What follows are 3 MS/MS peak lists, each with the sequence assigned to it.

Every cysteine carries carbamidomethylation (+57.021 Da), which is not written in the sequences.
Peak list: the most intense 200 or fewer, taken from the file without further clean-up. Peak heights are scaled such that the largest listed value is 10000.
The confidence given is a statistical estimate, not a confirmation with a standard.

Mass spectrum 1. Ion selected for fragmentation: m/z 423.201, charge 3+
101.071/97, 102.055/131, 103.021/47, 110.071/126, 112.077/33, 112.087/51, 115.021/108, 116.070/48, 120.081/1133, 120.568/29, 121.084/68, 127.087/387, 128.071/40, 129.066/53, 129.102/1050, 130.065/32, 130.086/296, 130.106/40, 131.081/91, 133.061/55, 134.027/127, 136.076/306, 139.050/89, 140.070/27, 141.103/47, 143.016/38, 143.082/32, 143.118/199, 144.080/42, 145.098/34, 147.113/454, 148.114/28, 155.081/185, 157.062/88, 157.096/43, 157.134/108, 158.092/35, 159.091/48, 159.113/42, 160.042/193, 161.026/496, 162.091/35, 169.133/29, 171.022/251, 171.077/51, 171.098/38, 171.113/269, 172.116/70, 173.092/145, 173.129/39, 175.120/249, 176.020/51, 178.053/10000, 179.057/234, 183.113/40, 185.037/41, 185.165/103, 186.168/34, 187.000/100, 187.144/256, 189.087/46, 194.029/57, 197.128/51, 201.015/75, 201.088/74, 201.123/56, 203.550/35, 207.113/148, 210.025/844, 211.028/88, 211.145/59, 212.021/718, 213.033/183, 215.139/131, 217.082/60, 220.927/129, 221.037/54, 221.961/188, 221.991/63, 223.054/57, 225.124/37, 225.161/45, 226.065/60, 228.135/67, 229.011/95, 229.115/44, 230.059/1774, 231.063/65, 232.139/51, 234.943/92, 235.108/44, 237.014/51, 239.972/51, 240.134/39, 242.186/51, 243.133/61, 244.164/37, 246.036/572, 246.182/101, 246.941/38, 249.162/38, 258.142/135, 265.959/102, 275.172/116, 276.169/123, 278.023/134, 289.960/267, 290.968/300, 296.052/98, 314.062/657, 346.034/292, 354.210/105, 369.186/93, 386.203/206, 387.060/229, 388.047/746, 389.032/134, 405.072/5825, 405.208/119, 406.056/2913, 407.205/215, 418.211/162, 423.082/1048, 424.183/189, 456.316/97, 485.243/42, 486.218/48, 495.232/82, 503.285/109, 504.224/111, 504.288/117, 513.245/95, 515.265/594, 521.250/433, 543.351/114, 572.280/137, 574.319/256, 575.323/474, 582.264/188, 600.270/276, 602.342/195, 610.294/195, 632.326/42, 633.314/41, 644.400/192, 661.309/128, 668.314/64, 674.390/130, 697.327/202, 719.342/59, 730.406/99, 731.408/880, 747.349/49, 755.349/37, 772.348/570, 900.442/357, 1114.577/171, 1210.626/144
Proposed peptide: RPDGSSFNMTR
ID confidence: probable, 90%
PTMs: none
Order not shown by the fragments: R1-D3, G4-S5
Annotated peaks:
Imm-F 120.081
y4 521.250
b6 600.270
y1 175.120
y3 407.205
b6-H2O 582.264
a6 572.280
y2 276.169
y4-NH3 504.224
b5 513.245
b3 369.186
b5-H2O 495.232
Imm-F iso1 121.084
y5 668.314
Imm-R-NH3 112.087
b7 747.349
a5 485.243
y6 755.349
y1-NH3 158.092

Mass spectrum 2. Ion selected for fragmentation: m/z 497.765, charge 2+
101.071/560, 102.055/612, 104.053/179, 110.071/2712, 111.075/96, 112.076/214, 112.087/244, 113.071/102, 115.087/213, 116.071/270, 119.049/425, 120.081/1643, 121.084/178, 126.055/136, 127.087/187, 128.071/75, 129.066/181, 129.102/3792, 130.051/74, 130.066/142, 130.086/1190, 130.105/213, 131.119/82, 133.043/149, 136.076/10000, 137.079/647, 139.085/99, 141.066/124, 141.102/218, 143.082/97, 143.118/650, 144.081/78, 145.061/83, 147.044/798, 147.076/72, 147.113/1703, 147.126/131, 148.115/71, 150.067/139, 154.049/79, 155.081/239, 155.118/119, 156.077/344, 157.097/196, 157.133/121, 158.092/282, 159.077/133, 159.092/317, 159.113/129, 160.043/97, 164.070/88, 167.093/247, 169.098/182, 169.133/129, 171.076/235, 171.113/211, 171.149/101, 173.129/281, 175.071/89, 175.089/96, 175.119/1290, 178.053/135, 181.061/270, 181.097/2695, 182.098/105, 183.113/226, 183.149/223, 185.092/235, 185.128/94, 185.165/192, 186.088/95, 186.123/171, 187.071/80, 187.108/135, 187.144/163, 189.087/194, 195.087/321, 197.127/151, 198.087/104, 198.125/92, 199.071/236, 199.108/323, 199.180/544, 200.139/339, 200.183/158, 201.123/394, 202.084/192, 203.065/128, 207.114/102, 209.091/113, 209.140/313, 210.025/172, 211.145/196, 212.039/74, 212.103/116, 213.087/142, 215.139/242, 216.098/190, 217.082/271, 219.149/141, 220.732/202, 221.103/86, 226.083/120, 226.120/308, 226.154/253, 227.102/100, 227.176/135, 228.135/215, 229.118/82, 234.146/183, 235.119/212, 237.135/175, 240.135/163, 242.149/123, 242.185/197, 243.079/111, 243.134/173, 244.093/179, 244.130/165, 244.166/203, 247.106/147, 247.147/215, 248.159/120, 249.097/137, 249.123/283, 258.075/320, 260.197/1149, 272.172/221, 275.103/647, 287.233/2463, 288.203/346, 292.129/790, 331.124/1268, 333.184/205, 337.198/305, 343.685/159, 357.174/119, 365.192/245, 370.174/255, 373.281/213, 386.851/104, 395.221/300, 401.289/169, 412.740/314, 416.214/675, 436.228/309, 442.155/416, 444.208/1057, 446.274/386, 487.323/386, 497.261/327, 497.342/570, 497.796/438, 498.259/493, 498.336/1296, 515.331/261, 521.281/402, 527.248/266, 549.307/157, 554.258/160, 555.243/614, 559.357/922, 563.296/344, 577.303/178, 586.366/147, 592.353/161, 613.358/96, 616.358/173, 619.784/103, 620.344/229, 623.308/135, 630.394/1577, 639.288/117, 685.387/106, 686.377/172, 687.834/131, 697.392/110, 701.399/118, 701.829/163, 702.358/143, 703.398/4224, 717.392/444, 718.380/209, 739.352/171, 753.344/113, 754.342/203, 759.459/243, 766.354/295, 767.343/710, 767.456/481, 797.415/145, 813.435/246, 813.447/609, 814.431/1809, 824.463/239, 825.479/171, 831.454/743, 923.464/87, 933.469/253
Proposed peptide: YQSENILK
ID confidence: secure, 99%
PTMs: none
Order not shown by the fragments: S3-E4
Annotated peaks:
Imm-Y 136.076
y6 703.398
y1-H2O 129.102
y7-NH3 814.431
y1 147.113
internal-SEN 331.124
y1-NH3 130.086
y2 260.197
internal-SENI 444.208
b2 292.129
y7 831.454
Imm-Y iso1 137.079
b2-NH3 275.103
Imm-E 102.055
y7-H2O 813.447
Imm-Q 101.071
y4 487.323
y3 373.281
y4(2+) 244.166
y2-H2O 242.185
y6-NH3 686.377
internal-ENI 357.174
y6-H2O 685.387
y1 iso1 148.115

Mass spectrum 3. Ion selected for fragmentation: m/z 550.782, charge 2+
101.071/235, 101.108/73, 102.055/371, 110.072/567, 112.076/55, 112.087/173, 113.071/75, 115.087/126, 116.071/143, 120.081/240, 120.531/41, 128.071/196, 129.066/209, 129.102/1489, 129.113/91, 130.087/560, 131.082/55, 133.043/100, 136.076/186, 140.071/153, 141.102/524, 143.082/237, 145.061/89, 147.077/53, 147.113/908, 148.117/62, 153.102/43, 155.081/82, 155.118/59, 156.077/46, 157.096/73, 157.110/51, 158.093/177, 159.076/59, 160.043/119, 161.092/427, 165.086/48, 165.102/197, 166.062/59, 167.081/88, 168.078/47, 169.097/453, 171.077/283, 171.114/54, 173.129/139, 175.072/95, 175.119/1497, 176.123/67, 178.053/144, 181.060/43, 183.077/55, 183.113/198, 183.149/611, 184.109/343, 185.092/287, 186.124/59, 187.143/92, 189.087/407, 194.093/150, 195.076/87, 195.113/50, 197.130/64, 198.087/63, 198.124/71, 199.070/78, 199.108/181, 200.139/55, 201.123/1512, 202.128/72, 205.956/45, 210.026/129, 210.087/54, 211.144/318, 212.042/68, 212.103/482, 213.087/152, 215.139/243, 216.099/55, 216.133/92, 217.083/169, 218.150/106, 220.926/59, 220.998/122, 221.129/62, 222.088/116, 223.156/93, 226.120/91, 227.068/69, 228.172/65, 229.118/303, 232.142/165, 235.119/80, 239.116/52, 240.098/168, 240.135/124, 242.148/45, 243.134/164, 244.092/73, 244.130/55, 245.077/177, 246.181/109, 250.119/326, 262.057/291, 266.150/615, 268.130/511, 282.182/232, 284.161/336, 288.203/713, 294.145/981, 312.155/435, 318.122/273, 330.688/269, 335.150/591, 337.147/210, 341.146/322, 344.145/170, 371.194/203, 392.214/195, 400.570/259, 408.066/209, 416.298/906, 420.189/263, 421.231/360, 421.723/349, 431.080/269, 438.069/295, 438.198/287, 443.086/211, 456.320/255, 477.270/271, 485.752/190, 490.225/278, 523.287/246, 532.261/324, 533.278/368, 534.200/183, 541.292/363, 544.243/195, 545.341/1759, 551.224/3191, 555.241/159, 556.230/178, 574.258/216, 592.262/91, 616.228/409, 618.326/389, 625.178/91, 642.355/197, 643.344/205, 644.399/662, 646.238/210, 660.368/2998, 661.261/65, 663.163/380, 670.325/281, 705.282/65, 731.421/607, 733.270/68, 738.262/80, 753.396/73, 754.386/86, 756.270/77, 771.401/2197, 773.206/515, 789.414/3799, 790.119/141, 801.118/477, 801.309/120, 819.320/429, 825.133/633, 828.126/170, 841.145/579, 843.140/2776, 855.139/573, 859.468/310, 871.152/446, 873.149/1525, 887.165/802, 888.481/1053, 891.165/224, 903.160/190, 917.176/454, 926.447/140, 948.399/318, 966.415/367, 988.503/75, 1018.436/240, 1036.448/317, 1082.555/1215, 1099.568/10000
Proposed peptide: [Gln->pyro-Glu]-QTVEDEKLR
ID confidence: secure, 99%
PTMs: cyclisation to pyroglutamate on the N-terminus
Order not shown by the fragments: Q1-T2
Annotated peaks:
y6 789.414
y5 660.368
y6-H2O 771.401
y4 545.341
y1 175.119
y7 888.481
b3-H2O 294.145
y3 416.298
y2 288.203
b3 312.155
Imm-E 102.055
a3 284.161
a2 185.092
y5(2+) 330.688
Imm-Q 101.071
y5-NH3 643.344
y5-H2O 642.355
b5 556.230
y1-NH3 158.093
Imm-R-NH3 112.087
internal-VED 344.145
b2 213.087
b8 926.447
Imm-R 129.113
b2-H2O 195.076
Imm-K 101.108
y1 iso1 176.123
y1-H2O 157.110

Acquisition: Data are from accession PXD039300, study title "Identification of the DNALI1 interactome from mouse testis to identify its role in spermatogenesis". The sample derives from Mus musculus. Experimental condition: material: testis; genotype: wild type; treatment: anti-DNALI1 immunoprecipitation; extract: anti-DNALI1 immunoprecipitate; method: Orbitrap Fusion HCD DDA. Peptides were produced with trypsin as the protease. These are deconvoluted peaks, so an ion of higher charge, the precursor included, can appear at its 1+ m/z.